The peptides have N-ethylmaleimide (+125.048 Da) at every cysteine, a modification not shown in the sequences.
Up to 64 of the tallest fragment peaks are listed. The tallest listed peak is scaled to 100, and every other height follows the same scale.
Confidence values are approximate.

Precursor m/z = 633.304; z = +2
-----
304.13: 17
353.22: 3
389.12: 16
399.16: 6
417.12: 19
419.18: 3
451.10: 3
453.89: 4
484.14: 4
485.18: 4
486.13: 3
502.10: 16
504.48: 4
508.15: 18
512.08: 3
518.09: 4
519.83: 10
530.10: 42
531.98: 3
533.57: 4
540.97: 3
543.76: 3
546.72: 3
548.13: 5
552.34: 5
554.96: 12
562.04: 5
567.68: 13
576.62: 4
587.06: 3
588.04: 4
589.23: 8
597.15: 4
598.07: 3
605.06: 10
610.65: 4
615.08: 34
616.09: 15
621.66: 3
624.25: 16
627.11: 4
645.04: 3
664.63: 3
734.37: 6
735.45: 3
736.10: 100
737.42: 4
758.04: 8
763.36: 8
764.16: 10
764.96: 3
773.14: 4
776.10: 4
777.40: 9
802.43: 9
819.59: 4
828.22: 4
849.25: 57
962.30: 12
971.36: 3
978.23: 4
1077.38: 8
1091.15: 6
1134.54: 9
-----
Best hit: MGDLICGYIR, very high, 99%
Mods: only the fixed ones | Molecular formula: C55H88N14O16S2 | Explained intensity: 58% | Bonds covered: 8 of 9 | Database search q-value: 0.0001 | Order taken from the database: I9-R10
Ion assignments:
-----
304.13: 17 "b3"
353.22: 3 "none"
389.12: 16 "a4"
399.16: 6 "b4-H2O"
417.12: 19 "b4"
419.18: 3 "none"
451.10: 3 "y3"
453.89: 4 "none"
484.14: 4 "none"
485.18: 4 "none"
486.13: 3 "none"
502.10: 16 "a5"
504.48: 4 "none"
508.15: 18 "y4"
512.08: 3 "b5-H2O"
518.09: 4 "none"
519.83: 10 "none"
530.10: 42 "b5"
531.98: 3 "none"
533.57: 4 "none"
540.97: 3 "none"
543.76: 3 "none"
546.72: 3 "none"
548.13: 5 "none"
552.34: 5 "none"
554.96: 12 "none"
562.04: 5 "none"
567.68: 13 "y9 2+"
576.62: 4 "none"
587.06: 3 "none"
588.04: 4 "none"
589.23: 8 "none"
597.15: 4 "none"
598.07: 3 "none"
605.06: 10 "none"
610.65: 4 "none"
615.08: 34 "none"
616.09: 15 "none"
621.66: 3 "none"
624.25: 16 "precursor-H2O 2+"
627.11: 4 "none"
645.04: 3 "none"
664.63: 3 "none"
734.37: 6 "none"
735.45: 3 "none"
736.10: 100 "y5"
737.42: 4 "none"
758.04: 8 "b6"
763.36: 8 "none"
764.16: 10 "none"
764.96: 3 "none"
773.14: 4 "none"
776.10: 4 "none"
777.40: 9 "none"
802.43: 9 "none"
819.59: 4 "none"
828.22: 4 "none"
849.25: 57 "y6"
962.30: 12 "y7"
971.36: 3 "none"
978.23: 4 "b8"
1077.38: 8 "y8"
1091.15: 6 "none"
1134.54: 9 "y9"
-----

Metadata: Digest: trypsin. Which instrument and fragmentation? Orbitrap Fusion Lumos and CID. Fragment masses are of low resolution, good to about 0.5 m/z.